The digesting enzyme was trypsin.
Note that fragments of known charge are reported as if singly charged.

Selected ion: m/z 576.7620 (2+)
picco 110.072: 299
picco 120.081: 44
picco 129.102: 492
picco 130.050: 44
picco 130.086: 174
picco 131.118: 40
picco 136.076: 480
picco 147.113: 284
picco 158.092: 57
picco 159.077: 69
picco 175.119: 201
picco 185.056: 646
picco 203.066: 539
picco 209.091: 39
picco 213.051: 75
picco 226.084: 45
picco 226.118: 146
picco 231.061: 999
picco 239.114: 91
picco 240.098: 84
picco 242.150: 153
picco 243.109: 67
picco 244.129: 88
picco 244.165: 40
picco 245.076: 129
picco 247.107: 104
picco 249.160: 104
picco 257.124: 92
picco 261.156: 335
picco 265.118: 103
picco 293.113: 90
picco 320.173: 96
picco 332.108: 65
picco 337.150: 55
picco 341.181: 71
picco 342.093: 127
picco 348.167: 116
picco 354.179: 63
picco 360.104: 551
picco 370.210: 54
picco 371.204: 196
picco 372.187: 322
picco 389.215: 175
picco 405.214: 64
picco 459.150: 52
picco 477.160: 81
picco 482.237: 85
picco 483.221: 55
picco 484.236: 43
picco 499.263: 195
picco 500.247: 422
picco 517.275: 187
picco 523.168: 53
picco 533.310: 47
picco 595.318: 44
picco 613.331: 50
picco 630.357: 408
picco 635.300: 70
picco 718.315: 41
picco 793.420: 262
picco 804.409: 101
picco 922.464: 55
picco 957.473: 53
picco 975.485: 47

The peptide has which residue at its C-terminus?
Lysine (K)

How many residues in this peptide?
Residue count: 9.

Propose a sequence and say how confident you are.
#1 DDEYLQQNK (confident, 99%)

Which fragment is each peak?
129.102 y1-H2O, 130.086 y1-NH3, 136.076 immonium Y, 147.113 y1, 203.066 a2, 213.051 b2-H2O, 231.061 b2, 242.150 internal-LQ, 243.109 internal-QN, 244.129 y2-NH3, 245.076 internal-DE, 257.124 internal-QQ, 261.156 y2, 265.118 internal-EY-CO, 293.113 internal-EY, 332.108 a3, 342.093 b3-H2O, 360.104 b3, 370.210 internal-LQQ, 371.204 y3-H2O, 372.187 y3-NH3, 389.215 y3, 405.214 internal-YLQ, 499.263 y4-H2O, 500.247 y4-NH3, 517.275 y4, 523.168 b4, 613.331 y5-NH3, 630.357 y5, 793.420 y6, 922.464 y7

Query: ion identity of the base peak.
m/z 231.061 = b2; the first 2 residues (DD), charge 1+.

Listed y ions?
y1, y2, y3, y4, y5, y6 and y7.